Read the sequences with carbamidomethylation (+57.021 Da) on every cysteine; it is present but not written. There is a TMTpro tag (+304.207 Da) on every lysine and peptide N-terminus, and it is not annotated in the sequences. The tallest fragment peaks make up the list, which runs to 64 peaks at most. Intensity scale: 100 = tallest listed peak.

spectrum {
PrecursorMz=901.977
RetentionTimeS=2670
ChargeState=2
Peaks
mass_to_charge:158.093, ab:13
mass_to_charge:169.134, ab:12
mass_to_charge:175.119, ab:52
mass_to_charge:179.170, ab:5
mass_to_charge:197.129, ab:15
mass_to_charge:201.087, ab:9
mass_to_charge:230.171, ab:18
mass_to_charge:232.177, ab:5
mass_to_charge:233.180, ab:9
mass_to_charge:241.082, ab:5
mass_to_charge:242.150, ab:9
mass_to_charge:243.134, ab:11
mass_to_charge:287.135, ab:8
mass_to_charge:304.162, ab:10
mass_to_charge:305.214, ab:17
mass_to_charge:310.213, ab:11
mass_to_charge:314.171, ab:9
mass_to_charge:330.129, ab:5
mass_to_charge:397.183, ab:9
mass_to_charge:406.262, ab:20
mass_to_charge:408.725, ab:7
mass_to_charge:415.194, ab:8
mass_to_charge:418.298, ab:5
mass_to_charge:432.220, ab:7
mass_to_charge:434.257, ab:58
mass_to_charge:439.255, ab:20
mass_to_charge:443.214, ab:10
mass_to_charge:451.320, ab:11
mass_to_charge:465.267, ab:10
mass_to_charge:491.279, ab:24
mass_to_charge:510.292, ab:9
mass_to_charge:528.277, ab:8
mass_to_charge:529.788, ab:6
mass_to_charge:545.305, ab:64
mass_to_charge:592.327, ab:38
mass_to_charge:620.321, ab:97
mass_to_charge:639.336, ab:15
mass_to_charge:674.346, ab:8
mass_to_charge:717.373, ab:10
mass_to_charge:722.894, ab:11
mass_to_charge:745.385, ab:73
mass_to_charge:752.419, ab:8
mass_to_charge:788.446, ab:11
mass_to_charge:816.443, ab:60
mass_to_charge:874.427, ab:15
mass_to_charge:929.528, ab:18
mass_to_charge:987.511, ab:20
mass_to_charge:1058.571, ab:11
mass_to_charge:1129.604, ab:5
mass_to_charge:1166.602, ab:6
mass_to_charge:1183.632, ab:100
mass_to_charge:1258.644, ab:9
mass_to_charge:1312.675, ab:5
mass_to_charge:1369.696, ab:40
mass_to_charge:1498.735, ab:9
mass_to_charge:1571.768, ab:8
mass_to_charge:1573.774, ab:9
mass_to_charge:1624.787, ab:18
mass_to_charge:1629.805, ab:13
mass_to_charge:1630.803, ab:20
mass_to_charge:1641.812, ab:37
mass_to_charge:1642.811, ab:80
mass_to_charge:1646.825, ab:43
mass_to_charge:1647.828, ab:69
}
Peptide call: EGEPVIEAELQER
Confidence: secure, 99%
Other candidates: none
Modified residues: only the fixed ones | Chemical formula: C71[13C]7H128N18[15N]2O28 | Share of listed intensity explained: 67% | Bonds covered: 12 of 12 | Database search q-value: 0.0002 | Residues the ladder does not order: none
Ion assignments:
  175.119 y(1)
  304.162 y(2)
  432.220 y(3)
  545.305 y(4)
  674.346 y(5)
  745.385 y(6)
  874.427 y(7)
  987.511 y(8)
  1183.632 y(10)
  1312.675 y(11)
  1369.696 y(12)
  434.257 b(1)
  491.279 b(2)
  620.321 b(3)
  717.373 b(4)
  816.443 b(5)
  929.528 b(6)
  1058.571 b(7)
  1129.604 b(8)
  1258.644 b(9)
  158.093 y(1)-NH3
  287.135 y(2)-NH3
  415.194 y(3)-NH3
  528.277 y(4)-NH3
  1166.602 y(10)-NH3
  406.262 a(1)
  788.446 a(5)
  169.134 int PV-CO
  197.129 int PV
  201.087 int EA
  242.150 int LQ
  243.134 int IE
  310.213 int PVI
  314.171 int IEA
  330.129 int EAE
  439.255 int EPVI
  443.214 int IEAE
  510.292 int PVIEA
  639.336 int PVIEAE
  305.214 whole tag

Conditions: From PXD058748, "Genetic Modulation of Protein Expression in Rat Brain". The biological material was derived from Rattus norvegicus. Sample conditions: material: whole brain. The proteins were cleaved with trypsin. The instrument in this experiment was Orbitrap Fusion; ions were fragmented by HCD.